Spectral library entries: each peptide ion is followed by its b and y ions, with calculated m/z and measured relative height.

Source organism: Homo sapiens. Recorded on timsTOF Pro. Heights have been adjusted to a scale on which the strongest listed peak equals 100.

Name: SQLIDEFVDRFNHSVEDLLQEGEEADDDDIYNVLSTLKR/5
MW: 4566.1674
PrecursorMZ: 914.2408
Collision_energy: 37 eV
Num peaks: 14
303.214 80 y2
329.182 46 b3
717.462 45 y6
776.404 100 y13(2+)
833.918 77 y14(2+)
933.958 67 y16(2+)
1016.474 84 b17(2+)
1026.990 74 y18(2+)
1073.016 55 b18(2+)
1091.511 74 y19(2+)
1093.636 9 y9
1129.558 58 b19(2+)
1193.587 51 b20(2+)
1203.600 86 b10

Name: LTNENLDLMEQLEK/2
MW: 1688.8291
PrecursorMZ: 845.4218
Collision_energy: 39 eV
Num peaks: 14
276.155 44 y2
389.239 54 y3
458.225 36 b4
517.298 28 y4
572.267 24 b5
646.341 100 y5
685.352 21 b6
777.381 49 y6
800.378 40 b7
890.465 5 y7
1005.492 46 y8
1118.576 28 y9
1232.619 20 y10
1475.705 29 y12

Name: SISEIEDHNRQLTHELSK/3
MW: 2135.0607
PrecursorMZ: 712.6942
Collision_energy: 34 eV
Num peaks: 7
417.198 39 b4
681.865 100 y11(2+)
714.378 66 y6
774.352 32 b7
803.900 68 y13(2+)
860.442 88 y14(2+)
968.480 89 y16(2+)

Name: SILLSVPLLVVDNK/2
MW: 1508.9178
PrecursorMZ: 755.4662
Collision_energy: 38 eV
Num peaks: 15
201.123 53 b2
261.156 38 y2
314.207 92 b3
376.183 68 y3
427.292 54 b4
475.251 48 y4
514.324 53 b5
574.320 55 y5
613.392 37 b6
800.488 14 y7
897.540 32 y8
996.609 77 y9
1083.641 100 y10
1196.725 48 y11
1309.809 52 y12

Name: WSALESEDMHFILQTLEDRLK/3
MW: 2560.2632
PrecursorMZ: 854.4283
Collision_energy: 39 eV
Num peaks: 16
345.156 42 b3
437.753 41 y7(2+)
501.783 75 y8(2+)
587.282 33 b5
660.367 24 y5
756.930 42 y12(2+)
773.452 36 y6
874.499 28 y7
879.964 44 y14(2+)
988.001 100 y16(2+)
1002.558 32 y8
1052.523 73 y17(2+)
1109.065 49 y18(2+)
1115.642 42 y9
1144.583 42 y19(2+)
1188.099 62 y20(2+)